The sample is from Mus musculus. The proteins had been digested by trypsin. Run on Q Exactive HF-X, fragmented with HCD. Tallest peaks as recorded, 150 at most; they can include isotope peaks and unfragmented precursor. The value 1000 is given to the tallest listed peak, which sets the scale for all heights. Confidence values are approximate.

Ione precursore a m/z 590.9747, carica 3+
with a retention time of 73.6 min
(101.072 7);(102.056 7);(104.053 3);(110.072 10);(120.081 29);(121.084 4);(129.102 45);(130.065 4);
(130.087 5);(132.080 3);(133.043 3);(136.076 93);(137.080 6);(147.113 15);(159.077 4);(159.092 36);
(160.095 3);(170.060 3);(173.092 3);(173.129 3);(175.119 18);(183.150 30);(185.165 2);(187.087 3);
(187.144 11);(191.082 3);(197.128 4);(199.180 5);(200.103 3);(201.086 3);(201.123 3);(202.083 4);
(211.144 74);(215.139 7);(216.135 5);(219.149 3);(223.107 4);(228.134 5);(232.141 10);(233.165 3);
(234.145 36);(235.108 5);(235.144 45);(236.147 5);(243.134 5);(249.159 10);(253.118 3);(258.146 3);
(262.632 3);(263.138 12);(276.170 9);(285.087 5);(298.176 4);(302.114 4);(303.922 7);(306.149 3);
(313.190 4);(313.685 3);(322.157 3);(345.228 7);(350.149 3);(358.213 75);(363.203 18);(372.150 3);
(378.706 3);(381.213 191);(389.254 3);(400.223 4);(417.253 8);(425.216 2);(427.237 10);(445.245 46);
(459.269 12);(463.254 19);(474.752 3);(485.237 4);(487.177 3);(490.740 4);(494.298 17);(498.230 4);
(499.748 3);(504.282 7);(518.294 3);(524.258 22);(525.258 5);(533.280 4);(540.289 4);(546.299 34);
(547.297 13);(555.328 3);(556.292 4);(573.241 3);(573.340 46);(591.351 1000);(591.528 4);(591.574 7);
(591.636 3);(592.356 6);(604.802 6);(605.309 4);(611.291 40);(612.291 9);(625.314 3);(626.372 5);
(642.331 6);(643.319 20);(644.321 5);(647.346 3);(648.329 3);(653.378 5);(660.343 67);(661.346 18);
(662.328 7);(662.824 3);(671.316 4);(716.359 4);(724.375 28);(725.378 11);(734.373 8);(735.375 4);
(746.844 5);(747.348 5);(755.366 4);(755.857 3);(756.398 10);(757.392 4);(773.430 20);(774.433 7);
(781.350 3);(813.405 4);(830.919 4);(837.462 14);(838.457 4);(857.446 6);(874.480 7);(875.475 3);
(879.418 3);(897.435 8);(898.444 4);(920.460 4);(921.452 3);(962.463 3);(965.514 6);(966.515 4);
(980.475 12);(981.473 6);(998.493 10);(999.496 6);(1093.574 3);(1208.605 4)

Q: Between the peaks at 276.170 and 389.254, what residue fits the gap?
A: Here the gap is 113.084, a match for leucine or isoleucine (L/I) with its residue mass of 113.084.

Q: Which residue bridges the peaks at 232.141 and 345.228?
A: The gap equals 113.087 and corresponds to leucine or isoleucine (L/I), which has a residue mass of 113.084.

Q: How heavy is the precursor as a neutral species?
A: It comes to 1769.902 Da, via (m/z − 1.00728) × 3.

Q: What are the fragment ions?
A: 136.076 = immonium Y, 660.343 = y6, 546.299 = y5, 120.081 = immonium F, 643.319 = y6-NH3, 773.430 = y7, 661.346 = y6 M+1, 175.119 = y1, 547.297 = y5 M+1, 980.475 = b8-H2O, 459.269 = y4, 756.398 = y7-NH3, 998.493 = b8, 232.141 = y2, 276.170 = b2, 734.373 = b6, 897.435 = b7, 102.056 = immonium E, 874.480 = y8, 345.228 = y3, 774.433 = y7 M+1, 999.496 = b8 M+1, 642.331 = y6-H2O, 857.446 = y8-NH3, 604.802 = b10-NH3++, 137.080 = immonium Y M+1, 981.473 = b8-H2O M+1, 644.321 = y6-NH3 M+1, 898.444 = b7 M+1, 605.309 = b10-NH3++ M+1, 490.740 = b8-H2O++, 556.292 = b9++, 1208.605 = b10-NH3, 716.359 = b6-H2O, 121.084 = immonium F M+1, 735.375 = b6 M+1, 322.157 = y6-NH3++, 378.706 = y7-NH3++, 647.346 = b5, 879.418 = b7-H2O, 1093.574 = b9-H2O, 499.748 = b8++, 518.294 = b4, 389.254 = b3

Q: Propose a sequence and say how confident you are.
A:
1. FKIEESYTLNSNLGR	secure, 99%